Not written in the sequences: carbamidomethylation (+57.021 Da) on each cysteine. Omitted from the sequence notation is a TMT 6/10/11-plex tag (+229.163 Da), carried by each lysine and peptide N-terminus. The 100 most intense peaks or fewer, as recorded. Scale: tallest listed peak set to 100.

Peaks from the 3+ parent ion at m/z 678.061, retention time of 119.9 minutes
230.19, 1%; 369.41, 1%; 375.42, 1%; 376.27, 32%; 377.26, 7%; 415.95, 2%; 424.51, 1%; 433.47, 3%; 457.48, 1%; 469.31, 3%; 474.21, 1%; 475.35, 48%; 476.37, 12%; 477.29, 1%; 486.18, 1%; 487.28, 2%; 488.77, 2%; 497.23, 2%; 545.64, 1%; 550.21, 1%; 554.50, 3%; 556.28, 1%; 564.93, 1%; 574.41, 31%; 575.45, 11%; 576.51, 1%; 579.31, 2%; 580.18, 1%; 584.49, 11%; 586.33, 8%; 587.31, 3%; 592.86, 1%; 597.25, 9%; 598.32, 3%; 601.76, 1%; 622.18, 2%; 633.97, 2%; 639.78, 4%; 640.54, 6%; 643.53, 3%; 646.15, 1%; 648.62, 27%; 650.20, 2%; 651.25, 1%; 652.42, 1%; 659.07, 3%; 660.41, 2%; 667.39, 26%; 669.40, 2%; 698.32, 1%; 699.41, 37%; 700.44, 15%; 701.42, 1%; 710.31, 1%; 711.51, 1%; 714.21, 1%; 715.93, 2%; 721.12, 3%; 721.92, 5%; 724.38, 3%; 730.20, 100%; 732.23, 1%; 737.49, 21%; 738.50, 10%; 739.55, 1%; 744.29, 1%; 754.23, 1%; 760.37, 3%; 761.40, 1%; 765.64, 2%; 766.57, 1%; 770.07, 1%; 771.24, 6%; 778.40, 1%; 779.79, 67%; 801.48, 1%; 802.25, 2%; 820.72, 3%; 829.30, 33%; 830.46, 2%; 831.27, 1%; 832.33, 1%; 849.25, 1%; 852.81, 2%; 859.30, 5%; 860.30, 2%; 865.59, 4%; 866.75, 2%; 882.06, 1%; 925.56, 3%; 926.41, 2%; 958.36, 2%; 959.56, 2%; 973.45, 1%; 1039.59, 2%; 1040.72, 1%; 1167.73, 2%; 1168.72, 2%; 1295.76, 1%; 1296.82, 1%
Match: WAVLPENQQYVVK
Conf.: very strong, 99%
Runners-up: n/a
Theoretical neutral mass: 2031.1559 Da | Explained intensity: 81% | Organism: Paratrimastix pyriformis | Neutral mass: 2031.161 Da | Residues whose order the peaks leave open: W1-V3, P5-E6
Annotation:
| m/z | ion |
|---|---|
| 730.20 | b10^2 |
| 779.79 | b11^2 |
| 475.35 | y2 |
| 699.41 | b4 |
| 829.30 | b12^2 |
| 376.27 | y1 |
| 574.41 | y3 |
| 648.62 | b9^2 |
| 667.39 | y9^2 |
| 737.49 | y4 |
| 700.44 | b4+i |
| 476.37 | y2+i |
| 584.49 | b8^2 |
| 575.45 | y3+i |
| 738.50 | y4+i |
| 586.33 | b3 |
| 377.26 | y1+i |
| 865.59 | y5 |
| 724.38 | y10^2 |
| 469.31 | b2-H2O |
| 554.50 | y7^2 |
| 433.47 | y5^2 |
| 925.56 | b6 |
| 587.31 | b3+i |
| 1167.73 | b8 |
| 1039.59 | b7 |
| 866.75 | y5+i |
| 926.41 | b6+i |
| 1040.72 | b7+i |

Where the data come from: Sample species: Paratrimastix pyriformis. Sample conditions: material: cells; tmt channels: differential centrifugation subcellular fractions (LOPIT). The protease used was trypsin. Spectra were recorded on Orbitrap Fusion using CID fragmentation. The fragment scans are low resolution (about ±0.5 m/z).